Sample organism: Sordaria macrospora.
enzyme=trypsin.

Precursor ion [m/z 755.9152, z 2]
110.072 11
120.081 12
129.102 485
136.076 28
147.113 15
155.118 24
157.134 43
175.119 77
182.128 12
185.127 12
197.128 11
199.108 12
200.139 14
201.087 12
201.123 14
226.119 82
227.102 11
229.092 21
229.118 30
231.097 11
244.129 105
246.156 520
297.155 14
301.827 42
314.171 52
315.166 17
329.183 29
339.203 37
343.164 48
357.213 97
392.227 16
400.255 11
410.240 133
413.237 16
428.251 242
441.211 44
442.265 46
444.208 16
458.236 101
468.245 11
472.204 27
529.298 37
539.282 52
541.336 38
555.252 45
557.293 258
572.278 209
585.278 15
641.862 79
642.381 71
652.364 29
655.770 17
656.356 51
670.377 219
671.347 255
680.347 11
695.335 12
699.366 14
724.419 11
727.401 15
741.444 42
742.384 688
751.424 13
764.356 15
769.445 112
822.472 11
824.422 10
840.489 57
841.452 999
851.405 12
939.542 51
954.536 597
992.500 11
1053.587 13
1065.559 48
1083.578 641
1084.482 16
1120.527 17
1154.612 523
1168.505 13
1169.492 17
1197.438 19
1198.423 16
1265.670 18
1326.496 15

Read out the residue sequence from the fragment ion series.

In neutral form, the 2+ precursor at m/z 755.9152 has a mass of 1509.816 Da.

Beginning at water plus a proton (19.018), read the y ions from the C-terminus:
y1 175.119: +156.101 = R
y2 246.156: +71.037 = A
y4 458.236: +212.080 = a gap (could be D + P, in either order)
y5 572.278: +114.042 = N
y6 671.347: +99.069 = V
y7 742.384: +71.037 = A
y8 841.452: +99.068 = V
y9 954.536: +113.084 = L/I
y10 1083.578: +129.042 = E
y11 1154.612: +71.034 = A
From the final y ion to the full peptide (MH+): 356.21 = a gap that this step does not resolve

b ladder as read from the N-terminus, with a proton (1.007) as the base:
b2 229.118: +228.111 = a gap (could be D + L/I, or E + V, or M + P, in either order)
b3 357.213: +128.095 = K
b4 428.251: +71.038 = A
b5 557.293: +129.042 = E
b6 670.377: +113.084 = L/I
b7 769.445: +99.068 = V
b8 840.489: +71.044 = A
b9 939.542: +99.053 = V
b10 1053.587: +114.045 = N
b12 1265.670: +212.083 = a gap (could be D + P, in either order)
Delta mass, final b ion to full peptide (MH+ minus water): 227.14 = a gap (could be A + R, or L/I + N, or Q + V, in either order)

These steps get as far as <228.111>KAELVAVN<212.083>AR, leaving the gaps open. Each L may be isoleucine.

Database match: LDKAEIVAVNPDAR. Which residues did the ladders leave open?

LD weighs 228.111, for the gap of 228.111.
PD weighs 212.080, for the gap of 212.083.
The peptide's calculated mass is 1509.815 Da.

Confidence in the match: firm
Assignments:
841.452 y8
742.384 y7
1083.578 y10
954.536 y9
1154.612 y11
246.156 y2
557.293 b5
671.347 y6
428.251 b4
670.377 b6
572.278 y5
410.240 b4-H2O
769.445 b7
244.129 DK internal
458.236 y4
357.213 b3
641.862 y12²⁺
175.119 y1
642.381 a6
840.489 b8
314.171 AEI internal
539.282 b5-H2O
939.542 b9
1065.559 y10-H2O
442.265 KAEI internal
555.252 y5-NH3
441.211 y4-NH3
529.298 a5
339.203 b3-H2O
229.118 b2
652.364 b6-H2O
329.183 KAE internal
1265.670 b12
315.166 DKA internal
413.237 AEIV internal
444.208 DKAE internal
699.366 y13²⁺
201.123 a2
200.139 KA internal
1053.587 b10
201.087 AE internal
822.472 b8-H2O
400.255 a4
824.422 y8-NH3